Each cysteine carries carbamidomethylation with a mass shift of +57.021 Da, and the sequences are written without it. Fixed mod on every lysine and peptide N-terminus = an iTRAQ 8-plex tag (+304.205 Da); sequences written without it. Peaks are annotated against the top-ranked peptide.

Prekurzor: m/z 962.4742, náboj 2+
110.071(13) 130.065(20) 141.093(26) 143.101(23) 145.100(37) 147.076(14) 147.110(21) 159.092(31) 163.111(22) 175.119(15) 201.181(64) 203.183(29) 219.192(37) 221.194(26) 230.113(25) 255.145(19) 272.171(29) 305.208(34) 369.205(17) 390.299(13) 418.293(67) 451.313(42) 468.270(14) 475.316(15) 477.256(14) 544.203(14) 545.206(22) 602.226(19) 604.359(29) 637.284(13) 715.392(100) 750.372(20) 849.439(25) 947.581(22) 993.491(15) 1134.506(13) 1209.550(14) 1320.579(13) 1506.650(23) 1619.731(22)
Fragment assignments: 175.12 y1 +R | 272.17 y2 +P | 715.39 y6 | 1134.51 y10 | 1320.58 y11 +W | 1506.65 y13 +GE | 418.29 b1 +L | 475.32 b2 +G | 604.36 b3 +E | 1209.55 b8 | 255.15 y2-NH3 | 390.30 a1 | 159.09 imm W
Leading candidate: LGEWSCGN[Deamidated]GLCIPR (0.99)
Modified residues: deamidation on N8 | Monoisotopic mass: 1922.9286 Da | Intensity explained: 37% | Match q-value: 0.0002 | Source protein: Putative low-density lipoprotein receptor-related protein 2-like (C7M84_024484, A0A3R7MI68) | Residues: 363-376 | Taxon: Penaeus vannamei | Residues the ladder does not order: S5-N8, G9-I12

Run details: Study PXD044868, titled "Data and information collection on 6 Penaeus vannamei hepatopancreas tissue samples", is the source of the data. Sampled organism(s): Penaeus vannamei. The peptides come from proteins digested with trypsin. Source instrument: Q Exactive HF.